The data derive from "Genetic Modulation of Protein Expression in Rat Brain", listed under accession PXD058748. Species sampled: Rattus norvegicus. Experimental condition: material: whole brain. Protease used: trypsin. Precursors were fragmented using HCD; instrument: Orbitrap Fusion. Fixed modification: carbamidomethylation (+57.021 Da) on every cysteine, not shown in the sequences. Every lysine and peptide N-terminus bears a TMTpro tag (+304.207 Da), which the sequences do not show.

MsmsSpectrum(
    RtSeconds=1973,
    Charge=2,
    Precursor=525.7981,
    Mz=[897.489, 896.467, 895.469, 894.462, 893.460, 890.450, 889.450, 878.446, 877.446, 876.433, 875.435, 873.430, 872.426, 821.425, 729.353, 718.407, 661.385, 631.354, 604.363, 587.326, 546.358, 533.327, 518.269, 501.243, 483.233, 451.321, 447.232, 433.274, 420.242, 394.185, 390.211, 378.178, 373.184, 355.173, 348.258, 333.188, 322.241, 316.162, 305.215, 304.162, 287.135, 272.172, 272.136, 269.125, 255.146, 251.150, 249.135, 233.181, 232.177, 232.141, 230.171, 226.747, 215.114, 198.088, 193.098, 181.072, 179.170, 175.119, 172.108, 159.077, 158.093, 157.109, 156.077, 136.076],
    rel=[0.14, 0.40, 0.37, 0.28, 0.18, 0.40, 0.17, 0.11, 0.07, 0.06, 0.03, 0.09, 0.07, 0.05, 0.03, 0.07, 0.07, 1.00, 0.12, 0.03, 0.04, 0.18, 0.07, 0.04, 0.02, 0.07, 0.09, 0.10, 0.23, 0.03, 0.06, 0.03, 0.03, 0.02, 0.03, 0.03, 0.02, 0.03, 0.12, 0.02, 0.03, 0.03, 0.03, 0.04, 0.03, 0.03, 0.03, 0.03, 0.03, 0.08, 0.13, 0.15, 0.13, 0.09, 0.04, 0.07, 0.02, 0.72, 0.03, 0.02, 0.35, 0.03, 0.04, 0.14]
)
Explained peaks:
m/z 157.109: y1-H2O
m/z 158.093: y1-NH3
m/z 159.077: int(GT)
m/z 175.119: y1
m/z 215.114: y2-NH3
m/z 232.141: y2
m/z 287.135: int(AGGT)
m/z 305.215: cleaved tag
m/z 316.162: y3-NH3
m/z 333.188: y3
m/z 373.184: y4-NH3
m/z 390.211: y4
m/z 420.242: b1
m/z 447.232: y5
m/z 501.243: y6-NH3
m/z 518.269: y6
m/z 533.327: b2
m/z 604.363: b3
m/z 631.354: y7
m/z 661.385: b4
m/z 718.407: b5
Candidate sequences:
1) DLAGGTGR [0.99]
Modified residues: only the fixed ones; Molecular formula: C37[13C]7H76N12[15N]2O15; Mass error: +2.5 ppm; Intensity explained: 48%; Bonds covered: 7 of 7; Precursor neutral mass: 1049.582 Da